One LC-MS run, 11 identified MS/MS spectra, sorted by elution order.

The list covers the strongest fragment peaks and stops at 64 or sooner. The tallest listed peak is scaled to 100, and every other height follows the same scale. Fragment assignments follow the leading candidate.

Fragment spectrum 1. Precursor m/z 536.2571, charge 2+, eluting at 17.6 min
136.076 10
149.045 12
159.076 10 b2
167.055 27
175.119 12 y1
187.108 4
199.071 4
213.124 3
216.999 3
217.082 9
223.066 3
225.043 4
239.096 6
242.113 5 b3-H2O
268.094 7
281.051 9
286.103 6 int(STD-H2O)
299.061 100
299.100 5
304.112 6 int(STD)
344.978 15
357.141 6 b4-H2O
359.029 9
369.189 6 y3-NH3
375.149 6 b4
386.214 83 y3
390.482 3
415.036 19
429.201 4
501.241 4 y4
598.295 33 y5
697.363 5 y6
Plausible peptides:
#1 ASTDVPDPNR	0.99
Formula: C43H70N14O18
Calculated mass: 1070.4993 Da
Explained intensity: 42%
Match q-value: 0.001
Organism: Planoprotostelium fungivorum

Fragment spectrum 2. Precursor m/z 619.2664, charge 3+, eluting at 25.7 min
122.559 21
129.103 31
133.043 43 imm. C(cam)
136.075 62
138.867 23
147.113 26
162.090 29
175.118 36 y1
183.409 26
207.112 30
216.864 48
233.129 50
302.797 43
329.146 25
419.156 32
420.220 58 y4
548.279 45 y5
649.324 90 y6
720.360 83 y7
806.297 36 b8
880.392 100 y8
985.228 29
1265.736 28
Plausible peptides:
#1 ASGSC[Carbamidomethyl]EVDAVC[Carbamidomethyl]ATQSGTR	0.90
Formula: C70H118N24O31S2
Calculated mass: 1854.7836 Da
Explained intensity: 49%
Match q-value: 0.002

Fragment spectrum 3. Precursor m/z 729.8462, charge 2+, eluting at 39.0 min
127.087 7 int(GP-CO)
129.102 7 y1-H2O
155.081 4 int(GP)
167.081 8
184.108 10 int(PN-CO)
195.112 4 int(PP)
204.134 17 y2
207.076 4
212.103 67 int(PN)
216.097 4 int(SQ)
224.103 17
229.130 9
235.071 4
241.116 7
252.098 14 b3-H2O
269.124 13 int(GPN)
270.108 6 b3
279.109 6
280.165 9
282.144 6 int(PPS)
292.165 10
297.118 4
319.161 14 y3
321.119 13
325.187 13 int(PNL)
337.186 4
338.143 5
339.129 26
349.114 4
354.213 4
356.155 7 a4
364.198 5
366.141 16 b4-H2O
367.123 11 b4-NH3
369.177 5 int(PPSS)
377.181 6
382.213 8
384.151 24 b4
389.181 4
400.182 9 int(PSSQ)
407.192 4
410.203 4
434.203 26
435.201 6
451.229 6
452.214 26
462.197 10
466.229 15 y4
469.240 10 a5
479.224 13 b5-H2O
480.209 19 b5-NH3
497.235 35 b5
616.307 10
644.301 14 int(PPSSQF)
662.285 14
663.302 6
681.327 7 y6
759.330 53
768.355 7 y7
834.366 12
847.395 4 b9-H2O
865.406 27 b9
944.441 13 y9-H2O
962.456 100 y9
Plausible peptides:
#1 N[Deamidated]GPNLPPSSQFN[Deamidated]GK	0.95
Formula: C63H95N17O23
Calculated mass: 1457.6787 Da
Explained intensity: 61%
Organism: Planoprotostelium fungivorum

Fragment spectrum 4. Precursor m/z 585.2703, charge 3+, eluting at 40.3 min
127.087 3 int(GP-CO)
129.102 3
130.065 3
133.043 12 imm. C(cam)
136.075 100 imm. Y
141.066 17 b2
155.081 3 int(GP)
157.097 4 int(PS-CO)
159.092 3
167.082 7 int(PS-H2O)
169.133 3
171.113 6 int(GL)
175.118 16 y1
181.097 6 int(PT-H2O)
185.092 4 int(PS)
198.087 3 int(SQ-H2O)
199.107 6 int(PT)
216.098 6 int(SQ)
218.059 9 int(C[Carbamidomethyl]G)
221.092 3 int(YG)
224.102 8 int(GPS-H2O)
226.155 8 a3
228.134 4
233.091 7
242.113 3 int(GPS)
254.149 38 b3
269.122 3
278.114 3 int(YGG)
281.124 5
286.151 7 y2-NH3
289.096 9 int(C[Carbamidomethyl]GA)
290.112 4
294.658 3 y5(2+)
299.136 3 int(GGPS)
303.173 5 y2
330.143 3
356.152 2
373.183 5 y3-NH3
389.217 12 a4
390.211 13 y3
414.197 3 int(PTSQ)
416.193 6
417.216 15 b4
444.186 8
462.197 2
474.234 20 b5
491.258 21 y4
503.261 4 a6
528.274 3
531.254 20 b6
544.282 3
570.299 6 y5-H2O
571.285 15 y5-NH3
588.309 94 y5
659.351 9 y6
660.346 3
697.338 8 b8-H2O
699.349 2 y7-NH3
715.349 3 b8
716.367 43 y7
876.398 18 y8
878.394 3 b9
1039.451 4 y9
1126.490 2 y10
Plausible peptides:
#1 [Delta:H(2)C(2)]-GGLYGGPSYC[Carbamidomethyl]GAPTSQR	0.90
Calculated mass: 1752.7890 Da
Explained intensity: 90%
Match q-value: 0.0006

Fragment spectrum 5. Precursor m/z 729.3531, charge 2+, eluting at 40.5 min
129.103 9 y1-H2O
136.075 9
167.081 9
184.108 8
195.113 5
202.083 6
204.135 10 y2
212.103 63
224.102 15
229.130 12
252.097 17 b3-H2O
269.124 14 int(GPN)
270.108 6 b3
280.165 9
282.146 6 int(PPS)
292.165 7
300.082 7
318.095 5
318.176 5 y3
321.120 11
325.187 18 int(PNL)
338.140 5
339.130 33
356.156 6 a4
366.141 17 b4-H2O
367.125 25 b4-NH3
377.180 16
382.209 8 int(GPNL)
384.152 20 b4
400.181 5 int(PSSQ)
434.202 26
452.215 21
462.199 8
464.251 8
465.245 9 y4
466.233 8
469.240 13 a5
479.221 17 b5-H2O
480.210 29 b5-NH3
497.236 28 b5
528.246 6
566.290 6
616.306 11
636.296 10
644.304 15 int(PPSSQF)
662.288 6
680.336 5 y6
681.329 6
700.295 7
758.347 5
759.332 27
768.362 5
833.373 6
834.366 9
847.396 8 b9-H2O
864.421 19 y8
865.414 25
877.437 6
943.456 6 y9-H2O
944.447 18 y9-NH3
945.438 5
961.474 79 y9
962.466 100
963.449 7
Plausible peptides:
#1 N[Deamidated]GPNLPPSSQFNGK	0.95
Formula: C63H96N18O22
Calculated mass: 1456.6947 Da
Explained intensity: 43%
Organism: Planoprotostelium fungivorum

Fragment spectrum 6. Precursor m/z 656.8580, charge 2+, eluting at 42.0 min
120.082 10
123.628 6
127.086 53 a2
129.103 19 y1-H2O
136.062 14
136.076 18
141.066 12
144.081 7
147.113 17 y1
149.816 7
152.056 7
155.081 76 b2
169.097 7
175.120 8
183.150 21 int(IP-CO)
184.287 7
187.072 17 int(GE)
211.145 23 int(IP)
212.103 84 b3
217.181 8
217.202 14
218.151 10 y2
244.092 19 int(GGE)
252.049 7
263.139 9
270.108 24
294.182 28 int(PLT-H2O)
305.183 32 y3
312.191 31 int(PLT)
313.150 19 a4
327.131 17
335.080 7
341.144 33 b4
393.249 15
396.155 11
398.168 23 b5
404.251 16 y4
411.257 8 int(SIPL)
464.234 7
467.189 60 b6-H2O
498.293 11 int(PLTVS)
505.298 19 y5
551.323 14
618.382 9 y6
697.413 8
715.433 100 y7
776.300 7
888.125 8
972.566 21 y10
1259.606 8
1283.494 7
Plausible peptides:
#1 [Delta:H(2)C(2)]-AGGEGSIPLTVSAK	0.90
Calculated mass: 1311.7034 Da
Explained intensity: 73%
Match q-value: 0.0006

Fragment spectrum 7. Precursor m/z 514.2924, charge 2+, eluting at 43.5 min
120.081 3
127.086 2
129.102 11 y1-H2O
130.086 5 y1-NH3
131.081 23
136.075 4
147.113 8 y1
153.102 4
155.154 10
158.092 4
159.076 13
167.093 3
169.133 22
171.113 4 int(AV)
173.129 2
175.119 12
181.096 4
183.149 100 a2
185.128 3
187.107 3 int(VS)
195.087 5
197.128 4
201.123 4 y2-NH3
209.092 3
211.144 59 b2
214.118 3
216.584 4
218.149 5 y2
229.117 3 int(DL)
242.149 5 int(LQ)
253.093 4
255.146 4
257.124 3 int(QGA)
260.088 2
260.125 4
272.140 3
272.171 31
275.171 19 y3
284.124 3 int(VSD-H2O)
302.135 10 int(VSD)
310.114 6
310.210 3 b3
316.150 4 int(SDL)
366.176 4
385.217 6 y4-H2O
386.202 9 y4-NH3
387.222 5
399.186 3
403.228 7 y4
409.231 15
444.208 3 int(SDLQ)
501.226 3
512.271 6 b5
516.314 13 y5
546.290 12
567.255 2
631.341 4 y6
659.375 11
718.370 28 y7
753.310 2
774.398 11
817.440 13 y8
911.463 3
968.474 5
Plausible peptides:
#1 [Delta:H(2)C(2)]-LAVSDLQGAK	0.85
#2 none of these	0.15
Calculated mass: 1026.5710 Da
Explained intensity: 56%
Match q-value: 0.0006
Organism: Planoprotostelium fungivorum

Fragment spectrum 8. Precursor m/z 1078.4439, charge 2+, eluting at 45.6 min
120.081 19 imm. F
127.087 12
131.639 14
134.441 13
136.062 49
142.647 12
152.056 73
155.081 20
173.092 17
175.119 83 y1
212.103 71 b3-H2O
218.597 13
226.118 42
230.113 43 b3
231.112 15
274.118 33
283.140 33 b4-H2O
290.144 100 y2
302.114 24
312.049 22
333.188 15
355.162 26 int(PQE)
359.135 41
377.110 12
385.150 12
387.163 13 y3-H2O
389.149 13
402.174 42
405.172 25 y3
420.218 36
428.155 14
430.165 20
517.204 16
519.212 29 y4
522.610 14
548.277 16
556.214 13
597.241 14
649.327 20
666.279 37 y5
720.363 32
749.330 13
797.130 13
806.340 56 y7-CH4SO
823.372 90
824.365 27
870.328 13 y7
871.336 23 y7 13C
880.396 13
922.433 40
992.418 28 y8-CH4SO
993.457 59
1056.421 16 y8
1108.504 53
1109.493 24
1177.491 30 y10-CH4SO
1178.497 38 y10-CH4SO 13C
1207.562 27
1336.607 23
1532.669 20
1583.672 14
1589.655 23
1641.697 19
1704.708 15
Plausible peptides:
#1 GATASN[Deamidated]GPQEGQWGM[Oxidation]FNDDR as its M+1 isotope	0.85
#2 none of these	0.15
Formula: C88H127N27O35S
Calculated mass: 2153.8709 Da
Explained intensity: 37%

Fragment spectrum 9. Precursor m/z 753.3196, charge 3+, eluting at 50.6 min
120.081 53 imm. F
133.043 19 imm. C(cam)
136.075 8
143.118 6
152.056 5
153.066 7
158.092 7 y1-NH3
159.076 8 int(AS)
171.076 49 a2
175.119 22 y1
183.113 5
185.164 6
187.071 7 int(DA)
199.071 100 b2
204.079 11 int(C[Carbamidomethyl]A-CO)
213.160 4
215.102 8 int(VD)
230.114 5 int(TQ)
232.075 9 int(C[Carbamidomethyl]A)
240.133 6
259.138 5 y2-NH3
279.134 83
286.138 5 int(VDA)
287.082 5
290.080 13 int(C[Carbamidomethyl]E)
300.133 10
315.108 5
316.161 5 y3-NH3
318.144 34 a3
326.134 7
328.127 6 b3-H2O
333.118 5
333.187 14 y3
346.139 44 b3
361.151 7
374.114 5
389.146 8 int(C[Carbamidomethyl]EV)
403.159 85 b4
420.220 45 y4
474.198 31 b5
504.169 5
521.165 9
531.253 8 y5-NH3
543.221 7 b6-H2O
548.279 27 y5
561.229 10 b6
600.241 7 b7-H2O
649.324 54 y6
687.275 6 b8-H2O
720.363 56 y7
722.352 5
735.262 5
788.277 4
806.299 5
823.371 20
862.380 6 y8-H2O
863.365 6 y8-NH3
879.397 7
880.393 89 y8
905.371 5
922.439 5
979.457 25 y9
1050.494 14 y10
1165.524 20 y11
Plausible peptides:
#1 [Delta:H(2)C(2)]-DGFGASGSC[Carbamidomethyl]EVDAVC[Carbamidomethyl]ATQSGTR	0.90
Calculated mass: 2256.9376 Da
Explained intensity: 79%
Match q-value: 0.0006

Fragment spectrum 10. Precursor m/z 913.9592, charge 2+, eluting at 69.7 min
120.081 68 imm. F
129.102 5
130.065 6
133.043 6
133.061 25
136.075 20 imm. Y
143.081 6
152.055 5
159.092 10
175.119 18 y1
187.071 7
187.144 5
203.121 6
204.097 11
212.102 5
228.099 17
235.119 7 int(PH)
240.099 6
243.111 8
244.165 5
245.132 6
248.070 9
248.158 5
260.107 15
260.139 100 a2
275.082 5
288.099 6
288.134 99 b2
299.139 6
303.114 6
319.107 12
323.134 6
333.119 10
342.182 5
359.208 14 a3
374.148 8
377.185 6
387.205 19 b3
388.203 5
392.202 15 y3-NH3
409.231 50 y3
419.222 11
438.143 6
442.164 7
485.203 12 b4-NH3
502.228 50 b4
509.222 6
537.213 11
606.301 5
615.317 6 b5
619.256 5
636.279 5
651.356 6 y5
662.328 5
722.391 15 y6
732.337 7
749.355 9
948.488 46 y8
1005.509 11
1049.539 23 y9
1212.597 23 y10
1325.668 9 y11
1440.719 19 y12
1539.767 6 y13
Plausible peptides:
#1 [Delta:H(2)C(2)]-NFVDLYTPEALEPHR	0.85
#2 none of these	0.15
Calculated mass: 1825.8999 Da
Explained intensity: 66%
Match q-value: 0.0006
Organism: Planoprotostelium fungivorum

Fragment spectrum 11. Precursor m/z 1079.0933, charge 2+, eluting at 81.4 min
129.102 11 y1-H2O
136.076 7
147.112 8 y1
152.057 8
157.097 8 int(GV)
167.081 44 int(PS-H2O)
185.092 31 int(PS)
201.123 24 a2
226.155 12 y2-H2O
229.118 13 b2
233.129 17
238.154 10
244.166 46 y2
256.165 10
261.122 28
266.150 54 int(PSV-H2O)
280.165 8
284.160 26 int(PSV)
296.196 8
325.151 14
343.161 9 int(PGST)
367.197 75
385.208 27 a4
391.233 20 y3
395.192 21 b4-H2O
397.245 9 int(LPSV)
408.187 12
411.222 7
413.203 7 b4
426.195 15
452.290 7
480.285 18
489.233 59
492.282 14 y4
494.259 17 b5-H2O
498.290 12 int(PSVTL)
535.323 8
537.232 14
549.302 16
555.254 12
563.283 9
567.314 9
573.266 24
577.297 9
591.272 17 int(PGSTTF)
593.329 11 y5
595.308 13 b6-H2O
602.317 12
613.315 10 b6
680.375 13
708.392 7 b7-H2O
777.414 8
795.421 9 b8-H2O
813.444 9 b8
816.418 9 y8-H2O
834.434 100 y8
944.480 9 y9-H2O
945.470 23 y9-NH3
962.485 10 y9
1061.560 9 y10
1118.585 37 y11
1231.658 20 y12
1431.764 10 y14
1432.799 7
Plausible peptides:
#1 DLPSVTLSLLGVQPGSTTFPK	0.99
Formula: C98H161N23O31
Calculated mass: 2156.1729 Da
Explained intensity: 62%
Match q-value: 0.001
Organism: Planoprotostelium fungivorum

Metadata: The peptides result from digestion with trypsin. Acquired on Q Exactive HF.